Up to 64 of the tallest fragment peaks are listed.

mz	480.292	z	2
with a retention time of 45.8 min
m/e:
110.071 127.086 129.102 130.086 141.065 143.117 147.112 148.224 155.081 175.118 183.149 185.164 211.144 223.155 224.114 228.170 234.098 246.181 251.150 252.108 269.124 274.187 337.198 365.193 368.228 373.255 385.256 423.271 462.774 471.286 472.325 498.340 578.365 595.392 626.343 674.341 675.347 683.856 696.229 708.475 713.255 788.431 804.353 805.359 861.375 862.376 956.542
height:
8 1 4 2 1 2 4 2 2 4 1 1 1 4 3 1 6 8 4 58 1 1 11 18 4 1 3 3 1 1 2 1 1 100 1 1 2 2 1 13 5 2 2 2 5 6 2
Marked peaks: Imm-H (110.071), y1 (175.118), internal-IP-CO (183.149), internal-IP (211.144), internal-HI-CO (223.155), a3 (224.114), b3-H2O (234.098), internal-HI (251.150), b3 (252.108), a4 (337.198), b4 (365.193), y3-NH3 (368.228), y3 (385.256), y7++ (423.271), p-H2O++ (471.286), y4 (498.340), y5-NH3 (578.365), y5 (595.392), y6 (708.475)
Ranking:
- GGHIPLPLR (very strong)
Mods: none; Molecular formula: C44H74N14O10; Monoisotopic mass: 958.5712 Da; Share of listed intensity explained: 79%; Backbone bonds with an ion: 6 of 8; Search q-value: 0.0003; Neutral mass: 958.569 Da; Order not shown by the fragments: P7-L8

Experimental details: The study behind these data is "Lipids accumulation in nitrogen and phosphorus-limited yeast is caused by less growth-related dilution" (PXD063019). The study's record names Yarrowia lipolytica and Rhodotorula toruloides. The peptides come from proteins digested with trypsin. MS/MS fragmentation: HCD.